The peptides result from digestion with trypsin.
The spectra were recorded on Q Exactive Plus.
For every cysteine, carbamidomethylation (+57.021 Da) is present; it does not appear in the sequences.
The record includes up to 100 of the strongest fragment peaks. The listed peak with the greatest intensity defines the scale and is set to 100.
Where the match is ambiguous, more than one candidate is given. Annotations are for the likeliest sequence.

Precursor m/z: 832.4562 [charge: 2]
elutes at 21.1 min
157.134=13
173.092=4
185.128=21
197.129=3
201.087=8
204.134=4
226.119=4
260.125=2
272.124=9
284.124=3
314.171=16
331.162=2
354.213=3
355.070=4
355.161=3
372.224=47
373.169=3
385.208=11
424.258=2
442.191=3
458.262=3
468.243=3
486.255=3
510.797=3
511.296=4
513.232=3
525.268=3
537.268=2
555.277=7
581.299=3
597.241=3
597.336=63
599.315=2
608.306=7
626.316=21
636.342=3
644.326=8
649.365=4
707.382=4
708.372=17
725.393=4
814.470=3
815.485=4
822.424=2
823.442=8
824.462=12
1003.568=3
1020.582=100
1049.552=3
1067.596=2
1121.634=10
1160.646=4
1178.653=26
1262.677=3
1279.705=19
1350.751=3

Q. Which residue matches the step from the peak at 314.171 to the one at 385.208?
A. Peak-to-peak difference 71.037; matches alanine (A), residue mass 71.037.

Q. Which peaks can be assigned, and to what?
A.
mz,ion
204.13,y2 +GK
372.22,y4 +PA
597.34,y6 +PQ
725.39,y7 +Q
824.46,y8 +V
1020.58,y10 +PV
510.80,y10(2+)
1121.63,y11 +T
1178.65,y12 +G
1279.71,y13 +T
185.13,b2 +LA
314.17,b3 +E
385.21,b4 +A
486.26,b5 +T
644.33,b7 +GT
354.21,y4-18
708.37,y7-17
1160.65,y12-18
1262.68,y13-17
468.24,b5-18
525.27,b6-18
626.32,b7-18
157.13,a2
458.26,a5
823.44,parent-18(2+)
173.09,int. AT
197.13,int. PV
201.09,int. AE
226.12,int. QP
260.13,int. TGT
272.12,int. AEA
331.16,int. ATGT
373.17,int. AEAT
424.26,int. PVVQ
649.37,int. PVVQPQ
511.30,y10(2+) M+1

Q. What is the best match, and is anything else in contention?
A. LAEATGTPVVQPQPAGK [confident]

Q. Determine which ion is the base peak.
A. m/z 1020.582 is y10: the last 10 residues (PVVQPQPAGK), charge 1+.

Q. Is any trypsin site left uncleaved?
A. There are none.

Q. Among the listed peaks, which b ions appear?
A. b2, b3, b4, b5 and b7.